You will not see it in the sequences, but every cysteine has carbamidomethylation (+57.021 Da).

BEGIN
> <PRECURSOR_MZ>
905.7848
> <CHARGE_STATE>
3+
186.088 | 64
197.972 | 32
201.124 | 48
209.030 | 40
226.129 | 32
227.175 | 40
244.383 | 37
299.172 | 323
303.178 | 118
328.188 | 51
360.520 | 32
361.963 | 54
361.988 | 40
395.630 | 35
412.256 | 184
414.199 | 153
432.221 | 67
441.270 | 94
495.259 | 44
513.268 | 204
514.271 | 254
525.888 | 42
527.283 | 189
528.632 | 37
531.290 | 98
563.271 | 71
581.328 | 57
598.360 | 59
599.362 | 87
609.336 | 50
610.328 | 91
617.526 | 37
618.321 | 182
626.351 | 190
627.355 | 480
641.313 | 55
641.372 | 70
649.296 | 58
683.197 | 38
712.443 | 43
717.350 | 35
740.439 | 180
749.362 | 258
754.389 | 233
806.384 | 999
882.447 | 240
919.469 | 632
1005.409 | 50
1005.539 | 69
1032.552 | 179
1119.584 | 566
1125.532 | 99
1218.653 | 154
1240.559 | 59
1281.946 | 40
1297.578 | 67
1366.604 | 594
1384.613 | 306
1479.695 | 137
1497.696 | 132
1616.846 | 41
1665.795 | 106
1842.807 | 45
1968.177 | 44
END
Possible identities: {"WPGATQIQNEDGSLVSLIGMSVEQR": 0.80, "PWGATQIQNEDGSLVSLIGMSVEQR": 0.15}
The peaks leave doubt about the order of one residue pair.
Measured neutral mass: 2714.333 Da
Annotated peaks, taking the likeliest candidate: 201.124 [SL internal], 227.175 [LI internal], 303.178 [y2], 432.221 [y3], 531.290 [y4], 618.321 [y5], 749.362 [y6], 754.389 [b7], 806.384 [y7], 882.447 [b8], 919.469 [y8], 1032.552 [y9], 1119.584 [y10], 1125.532 [b10], 1218.653 [y11], 1240.559 [b11], 1297.578 [b12], 1366.604 [b13-H2O], 1384.613 [b13], 1479.695 [b14-H2O], 1497.696 [b14], 1665.795 [b16-H2O]

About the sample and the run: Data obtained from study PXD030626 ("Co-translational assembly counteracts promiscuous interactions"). The sample originates from Saccharomyces cerevisiae. The sample: material: affinity pull-down eluate. Protease used: trypsin. Measured on Orbitrap Fusion Lumos. Peaks come from MaxQuant's processed lists, in which most multiply charged fragments are given as 1+.